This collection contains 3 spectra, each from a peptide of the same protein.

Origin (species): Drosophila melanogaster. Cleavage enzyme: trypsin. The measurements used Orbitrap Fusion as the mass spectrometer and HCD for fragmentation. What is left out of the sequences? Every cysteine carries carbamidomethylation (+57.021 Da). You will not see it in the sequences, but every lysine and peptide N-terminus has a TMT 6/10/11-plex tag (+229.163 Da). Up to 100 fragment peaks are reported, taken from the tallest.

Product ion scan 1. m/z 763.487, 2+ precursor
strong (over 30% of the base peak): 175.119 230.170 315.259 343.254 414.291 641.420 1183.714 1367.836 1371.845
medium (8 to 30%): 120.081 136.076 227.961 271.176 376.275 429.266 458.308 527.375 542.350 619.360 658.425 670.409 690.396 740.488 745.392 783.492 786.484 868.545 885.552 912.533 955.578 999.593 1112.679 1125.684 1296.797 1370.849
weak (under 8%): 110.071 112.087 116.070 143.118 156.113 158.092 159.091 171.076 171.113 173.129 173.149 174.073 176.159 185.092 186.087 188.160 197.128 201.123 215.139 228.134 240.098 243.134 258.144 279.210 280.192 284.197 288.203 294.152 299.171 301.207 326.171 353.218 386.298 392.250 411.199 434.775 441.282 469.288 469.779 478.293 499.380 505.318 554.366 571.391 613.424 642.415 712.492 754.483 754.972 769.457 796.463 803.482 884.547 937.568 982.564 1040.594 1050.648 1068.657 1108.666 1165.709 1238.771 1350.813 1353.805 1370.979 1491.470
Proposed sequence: IALNVQSLGLLR
Confidence in the match: almost certain, 99%
What each peak is: 112.087 [Imm-R-NH3] | 143.118 [internal LG-CO] | 158.092 [y1-NH3] | 171.113 [internal LG] | 173.129 [internal SL-CO] | 175.119 [y1] | 201.123 [internal SL] | 228.134 [internal LN] | 230.170 [whole tag] | 258.144 [internal SLG] | 271.176 [y2-NH3] | 284.197 [internal LGL] | 288.203 [y2] | 299.171 [internal ALN] | 315.259 [a1] | 343.254 [b1] | 386.298 [a2] | 414.291 [b2] | 441.282 [y4-NH3] | 458.308 [y4] | 499.380 [a3] | 527.375 [b3] | 554.366 [y5-NH3] | 571.391 [y5] | 613.424 [a4] | 641.420 [b4] | 658.425 [y6] | 712.492 [a5] | 740.488 [b5] | 754.483 [parent-H2O++] | 754.972 [parent-NH3++] | 769.457 [y7-NH3] | 786.484 [y7] | 868.545 [b6] | 885.552 [y8] | 937.568 [b7-H2O] | 955.578 [b7] | 982.564 [y9-NH3] | 999.593 [y9] | 1050.648 [b8-H2O] | 1068.657 [b8] | 1108.666 [b9-NH3] | 1112.679 [y10] | 1125.684 [b9] | 1165.709 [y11-H2O] | 1183.714 [y11] | 1238.771 [b10]

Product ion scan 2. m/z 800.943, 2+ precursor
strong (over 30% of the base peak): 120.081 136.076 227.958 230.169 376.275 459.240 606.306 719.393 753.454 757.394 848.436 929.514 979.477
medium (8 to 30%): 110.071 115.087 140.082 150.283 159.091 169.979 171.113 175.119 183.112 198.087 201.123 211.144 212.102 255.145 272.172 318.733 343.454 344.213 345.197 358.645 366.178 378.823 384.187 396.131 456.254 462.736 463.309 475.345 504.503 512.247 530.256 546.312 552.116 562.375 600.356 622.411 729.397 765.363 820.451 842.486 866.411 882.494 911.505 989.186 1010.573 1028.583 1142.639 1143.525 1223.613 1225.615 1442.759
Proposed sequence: NDFIEMFVK
Confidence in the match: almost certain, 99%
What each peak is: 120.081 [Imm-F] | 230.169 [whole tag] | 344.213 [b1] | 376.275 [y1] | 459.240 [b2] | 475.345 [y2] | 606.306 [b3] | 622.411 [y3] | 719.393 [b4] | 753.454 [y4] | 848.436 [b5] | 882.494 [y5] | 979.477 [b6] | 1142.639 [y7] | 1225.615 [b8]

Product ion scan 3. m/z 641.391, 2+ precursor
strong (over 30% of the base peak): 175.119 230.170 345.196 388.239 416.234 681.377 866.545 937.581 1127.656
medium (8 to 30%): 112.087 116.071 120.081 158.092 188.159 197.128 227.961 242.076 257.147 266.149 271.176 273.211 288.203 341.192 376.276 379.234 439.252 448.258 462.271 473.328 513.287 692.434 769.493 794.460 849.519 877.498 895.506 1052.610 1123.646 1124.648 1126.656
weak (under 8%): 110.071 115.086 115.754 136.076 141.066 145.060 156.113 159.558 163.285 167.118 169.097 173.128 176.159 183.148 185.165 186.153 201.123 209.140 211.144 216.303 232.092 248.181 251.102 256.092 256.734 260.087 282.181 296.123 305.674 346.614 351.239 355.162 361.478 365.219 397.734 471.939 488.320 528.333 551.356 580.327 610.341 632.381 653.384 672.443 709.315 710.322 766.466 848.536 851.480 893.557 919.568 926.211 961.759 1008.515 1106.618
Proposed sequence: DAPPALTVLR
Confidence in the match: almost certain, 99%
What each peak is: 112.087 [Imm-R-NH3] | 158.092 [y1-NH3] | 169.097 [internal AP] | 173.128 [internal TV-CO] | 175.119 [y1] | 201.123 [internal TV] | 230.170 [whole tag] | 266.149 [internal APP] | 271.176 [y2-NH3] | 282.181 [internal PAL] | 288.203 [y2] | 345.196 [b1] | 379.234 [internal PPAL] | 388.239 [a2] | 416.234 [b2] | 488.320 [y4] | 513.287 [b3] | 610.341 [b4] | 632.381 [parent-H2O++] | 653.384 [a5] | 672.443 [y6] | 681.377 [b5] | 766.466 [a6] | 769.493 [y7] | 794.460 [b6] | 848.536 [y8-H2O] | 849.519 [y8-NH3] | 866.545 [y8] | 877.498 [b7-H2O] | 895.506 [b7] | 919.568 [y9-H2O] | 937.581 [y9]

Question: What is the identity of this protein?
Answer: LD35289p (Dmel\CG8003, Q9VTB0).

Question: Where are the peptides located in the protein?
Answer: IALNVQSLGLLR (179-190), NDFIEMFVK (256-264), DAPPALTVLR (308-317).

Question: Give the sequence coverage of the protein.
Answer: Sequence coverage: 31/407 residues, 8%.